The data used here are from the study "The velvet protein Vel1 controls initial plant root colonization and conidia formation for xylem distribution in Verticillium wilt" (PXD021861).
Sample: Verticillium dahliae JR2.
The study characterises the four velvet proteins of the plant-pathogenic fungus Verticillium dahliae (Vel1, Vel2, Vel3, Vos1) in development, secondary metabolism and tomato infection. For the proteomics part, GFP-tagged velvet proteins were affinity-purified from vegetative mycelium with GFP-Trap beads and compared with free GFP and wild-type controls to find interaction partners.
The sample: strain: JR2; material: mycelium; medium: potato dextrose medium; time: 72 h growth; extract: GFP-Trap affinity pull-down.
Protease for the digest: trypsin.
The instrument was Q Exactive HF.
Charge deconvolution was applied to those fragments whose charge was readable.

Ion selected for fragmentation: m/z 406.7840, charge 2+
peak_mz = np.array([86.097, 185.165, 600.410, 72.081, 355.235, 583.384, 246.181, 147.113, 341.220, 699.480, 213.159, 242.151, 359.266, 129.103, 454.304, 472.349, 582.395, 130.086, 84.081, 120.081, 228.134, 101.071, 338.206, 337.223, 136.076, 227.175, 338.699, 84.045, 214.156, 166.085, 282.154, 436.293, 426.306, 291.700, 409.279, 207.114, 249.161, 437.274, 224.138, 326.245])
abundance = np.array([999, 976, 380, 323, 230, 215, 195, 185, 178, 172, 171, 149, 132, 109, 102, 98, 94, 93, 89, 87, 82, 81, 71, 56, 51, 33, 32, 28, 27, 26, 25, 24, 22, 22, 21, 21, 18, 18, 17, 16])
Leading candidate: LLNILVK
Confidence: firm, 99%
Chemical formula: C39H73N9O9
Error: +0.4 ppm
Explained intensity: 71%
Protein: Importin-95 (BJF96_g6813, A0A444RTG5)
Observed mass: 811.553 Da
Peak identities: 72.081 = imm(V) | 84.081 = imm(K-NH3) | 86.097 = imm(L/I) | 129.103 = y1-H2O+ | 130.086 = y1-NH3+ | 147.113 = y1+ | 185.165 = int LV-CO | 213.159 = int LV | 227.175 = b2+ | 228.134 = int LN | 246.181 = y2+ | 326.245 = int ILV | 341.220 = b3+ | 359.266 = y3+ | 426.306 = a4+ | 436.293 = b4-H2O+ | 437.274 = b4-NH3+ | 454.304 = b4+ | 472.349 = y4+ | 699.480 = y6+